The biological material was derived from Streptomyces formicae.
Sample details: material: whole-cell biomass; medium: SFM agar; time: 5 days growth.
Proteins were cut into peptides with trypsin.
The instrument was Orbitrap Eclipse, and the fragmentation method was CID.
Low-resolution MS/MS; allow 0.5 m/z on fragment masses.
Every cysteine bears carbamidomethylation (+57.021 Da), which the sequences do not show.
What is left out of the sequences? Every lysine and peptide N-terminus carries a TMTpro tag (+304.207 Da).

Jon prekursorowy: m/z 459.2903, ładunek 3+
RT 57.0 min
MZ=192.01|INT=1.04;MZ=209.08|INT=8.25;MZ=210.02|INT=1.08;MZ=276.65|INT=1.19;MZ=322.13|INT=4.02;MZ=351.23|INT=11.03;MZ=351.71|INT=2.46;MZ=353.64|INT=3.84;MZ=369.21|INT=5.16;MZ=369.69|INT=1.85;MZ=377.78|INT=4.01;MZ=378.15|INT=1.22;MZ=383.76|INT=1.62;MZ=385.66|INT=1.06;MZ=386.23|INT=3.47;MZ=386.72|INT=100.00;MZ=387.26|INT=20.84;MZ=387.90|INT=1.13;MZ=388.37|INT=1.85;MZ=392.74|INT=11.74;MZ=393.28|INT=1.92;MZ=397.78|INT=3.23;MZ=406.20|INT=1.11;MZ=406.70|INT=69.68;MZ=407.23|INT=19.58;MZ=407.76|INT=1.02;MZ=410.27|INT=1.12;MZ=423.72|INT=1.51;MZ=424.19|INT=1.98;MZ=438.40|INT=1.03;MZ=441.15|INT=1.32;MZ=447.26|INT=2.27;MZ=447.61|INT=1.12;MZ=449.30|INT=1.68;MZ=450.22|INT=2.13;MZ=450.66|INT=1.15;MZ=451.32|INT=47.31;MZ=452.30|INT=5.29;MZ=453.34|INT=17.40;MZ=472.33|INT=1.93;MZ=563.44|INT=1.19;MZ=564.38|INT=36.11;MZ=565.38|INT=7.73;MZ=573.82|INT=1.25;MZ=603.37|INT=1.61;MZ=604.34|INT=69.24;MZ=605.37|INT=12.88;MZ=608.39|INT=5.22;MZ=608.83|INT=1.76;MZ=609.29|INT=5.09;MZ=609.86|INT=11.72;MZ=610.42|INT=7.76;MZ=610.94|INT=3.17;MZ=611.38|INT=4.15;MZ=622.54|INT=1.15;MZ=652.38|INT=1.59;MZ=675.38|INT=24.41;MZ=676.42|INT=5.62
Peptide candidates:
1. ALDAHLK (prob. 75%)
2. DLAAHLK (prob. 15%)
More than one peptide fits the precursor and some of the fragments.
Measured neutral mass: 1374.849 Da
Peak annotations under the best match:
y3(2+) 351.23
y4(2+) 386.72
b5(2+) 406.70
y1 451.32
y1+i 452.30
prec-H2O(3+) 453.34
y2 564.38
y2+i 565.38
b3 604.34
b3+i 605.37
b4 675.38
b4+i 676.42